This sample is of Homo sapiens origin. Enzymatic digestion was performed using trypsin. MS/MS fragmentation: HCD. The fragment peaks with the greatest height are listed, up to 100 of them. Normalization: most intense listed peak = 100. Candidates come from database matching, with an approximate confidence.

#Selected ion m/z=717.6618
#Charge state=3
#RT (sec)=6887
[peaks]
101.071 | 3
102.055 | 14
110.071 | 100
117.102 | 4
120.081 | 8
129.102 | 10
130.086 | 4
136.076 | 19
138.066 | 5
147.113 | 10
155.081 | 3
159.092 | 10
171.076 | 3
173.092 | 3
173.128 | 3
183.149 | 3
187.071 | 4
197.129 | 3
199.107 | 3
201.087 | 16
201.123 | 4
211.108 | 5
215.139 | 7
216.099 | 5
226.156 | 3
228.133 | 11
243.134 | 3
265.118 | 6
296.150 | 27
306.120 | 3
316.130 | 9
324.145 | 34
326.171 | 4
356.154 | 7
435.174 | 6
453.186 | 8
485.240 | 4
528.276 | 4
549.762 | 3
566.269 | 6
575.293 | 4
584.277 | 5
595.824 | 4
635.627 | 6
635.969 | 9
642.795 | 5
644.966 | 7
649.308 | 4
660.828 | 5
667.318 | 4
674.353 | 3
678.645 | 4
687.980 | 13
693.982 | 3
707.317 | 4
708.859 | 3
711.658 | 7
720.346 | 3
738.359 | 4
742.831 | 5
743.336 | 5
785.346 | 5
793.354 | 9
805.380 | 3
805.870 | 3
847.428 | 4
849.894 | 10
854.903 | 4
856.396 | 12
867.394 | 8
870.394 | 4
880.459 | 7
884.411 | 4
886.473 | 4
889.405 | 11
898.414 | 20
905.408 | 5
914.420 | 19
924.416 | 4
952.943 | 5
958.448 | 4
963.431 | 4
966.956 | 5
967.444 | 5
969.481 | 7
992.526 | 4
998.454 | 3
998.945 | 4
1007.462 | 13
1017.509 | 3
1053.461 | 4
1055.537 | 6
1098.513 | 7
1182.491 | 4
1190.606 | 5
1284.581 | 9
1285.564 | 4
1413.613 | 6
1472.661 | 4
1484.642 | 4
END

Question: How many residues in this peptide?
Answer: 19 residues.

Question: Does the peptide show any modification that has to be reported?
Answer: No modification to report.

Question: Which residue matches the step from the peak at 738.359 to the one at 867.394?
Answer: The spacing comes out at 129.035. That corresponds to glutamate (E), residue mass 129.043.

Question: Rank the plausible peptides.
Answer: HWELTAEGEEIAREGSHEA (99%)

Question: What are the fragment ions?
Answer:
- 102.055: Imm-E
- 110.071: Imm-H
- 155.081: internal-TA-H2O
- 159.092: Imm-W
- 173.092: internal-TA
- 187.071: internal-EG
- 197.129: internal-LT-H2O
- 201.087: y2-H2O
- 215.139: internal-LT
- 243.134: internal-EL
- 296.150: a2
- 306.120: y6-H2O++
- 316.130: internal-WE
- 324.145: b2
- 356.154: y3
- 435.174: b3-H2O
- 453.186: b3
- 485.240: y9++
- 549.762: y10++
- 566.269: b4
- 642.795: y12++
- 649.308: b5-H2O
- 667.318: b5
- 707.317: y13++
- 711.658: prec-H2O+++
- 720.346: b6-H2O
- 738.359: b6
- 742.831: y14++
- 743.336: y14++ 13C
- 785.346: y7
- 793.354: y15++
- 849.894: y16++
- 854.903: b15++
- 856.396: y8
- 867.394: b7
- 889.405: b16-H2O++
- 898.414: b16++
- 905.408: y17-H2O++
- 914.420: y17++
- 924.416: b8
- 958.448: b17-NH3++
- 966.956: b17++
- 969.481: y9
- 998.454: y18-H2O++
- 998.945: y18-NH3++
- 1007.462: y18++
- 1053.461: b9
- 1098.513: y10
- 1182.491: b10
- 1284.581: y12
- 1413.613: y13
- 1484.642: y14

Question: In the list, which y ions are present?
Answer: y3, y7, y8, y9, y10, y12, y13, y14, y15, y16, y17 and y18.